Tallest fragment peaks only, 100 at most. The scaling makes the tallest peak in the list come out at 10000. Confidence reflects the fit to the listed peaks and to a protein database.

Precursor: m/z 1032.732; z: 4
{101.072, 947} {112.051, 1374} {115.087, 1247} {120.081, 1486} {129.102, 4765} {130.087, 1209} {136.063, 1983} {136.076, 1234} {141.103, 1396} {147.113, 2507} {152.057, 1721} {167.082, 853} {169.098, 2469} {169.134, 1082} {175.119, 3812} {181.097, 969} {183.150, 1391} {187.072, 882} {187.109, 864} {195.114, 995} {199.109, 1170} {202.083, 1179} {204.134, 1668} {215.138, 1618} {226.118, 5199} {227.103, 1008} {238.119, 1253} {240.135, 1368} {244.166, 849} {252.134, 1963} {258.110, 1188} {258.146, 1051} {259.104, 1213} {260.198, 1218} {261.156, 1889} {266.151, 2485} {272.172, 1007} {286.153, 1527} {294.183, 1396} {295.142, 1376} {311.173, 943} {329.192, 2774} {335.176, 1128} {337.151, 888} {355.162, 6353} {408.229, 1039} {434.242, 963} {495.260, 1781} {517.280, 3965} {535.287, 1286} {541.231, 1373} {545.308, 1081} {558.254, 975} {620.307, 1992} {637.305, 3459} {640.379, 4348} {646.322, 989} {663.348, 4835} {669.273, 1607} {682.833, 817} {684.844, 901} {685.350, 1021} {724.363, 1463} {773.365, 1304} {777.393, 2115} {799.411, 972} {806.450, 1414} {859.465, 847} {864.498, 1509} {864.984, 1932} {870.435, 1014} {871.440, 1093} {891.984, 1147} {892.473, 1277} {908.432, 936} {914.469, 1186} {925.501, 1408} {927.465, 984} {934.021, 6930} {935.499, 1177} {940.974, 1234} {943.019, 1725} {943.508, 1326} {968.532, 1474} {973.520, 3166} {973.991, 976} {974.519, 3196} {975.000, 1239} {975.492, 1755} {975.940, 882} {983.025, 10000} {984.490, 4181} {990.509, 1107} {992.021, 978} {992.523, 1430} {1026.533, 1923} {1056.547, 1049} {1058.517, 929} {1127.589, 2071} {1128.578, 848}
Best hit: KSNQNLNAGVTPAADADQPQEPPAPAT(+79.97)PIT(+79.97)PVNPASFNK - probable, 90%
Calculated monoisotopic mass: 4126.9038 Da; Protein: SOM1 protein (NCU05791, V5IKI4); Protein positions: 702-740; Order not fixed by the main ion series: K1-L6, P12-T27, P28-T30, P31-V32, P34-A35
Identified fragments:
| m/z | ion |
|---|---|
| 101.072 | immonium Q |
| 120.081 | immonium F |
| 129.102 | y1-H2O |
| 130.087 | y1-NH3 |
| 147.113 | y1 |
| 199.109 | b2-NH3 |
| 261.156 | y2 |
| 408.229 | y3 |
| 495.260 | y4 |
| 646.322 | y6-NH3 |
| 663.348 | y6 |
| 682.833 | y12++ |
| 685.350 | b6 |
| 724.363 | y13-H3PO4++ |
| 777.393 | y7 |
| 799.411 | b7 |
| 870.435 | b8 |
| 871.440 | b8 M+1 |
| 927.465 | b9 |
| 940.974 | y18-H3PO4++ |
| 973.520 | y9 |
| 974.519 | y9 M+1 |
| 1026.533 | b10 |
| 1056.547 | y10-H3PO4 |
| 1127.589 | b11 |

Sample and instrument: Sample species: Neurospora crassa. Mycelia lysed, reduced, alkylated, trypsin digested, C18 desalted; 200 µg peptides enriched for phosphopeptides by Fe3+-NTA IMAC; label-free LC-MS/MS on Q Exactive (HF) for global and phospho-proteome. Recorded for this sample: strain: FGSC 2489; genotype: wild type; medium: Vogel's salts, pre-grown on 2% sucrose; treatment: D-galacturonic acid + L-rhamnose; dose: 1 mM each; time: 2 minute; extract: IMAC phosphopeptide enrichment. Protease used: trypsin.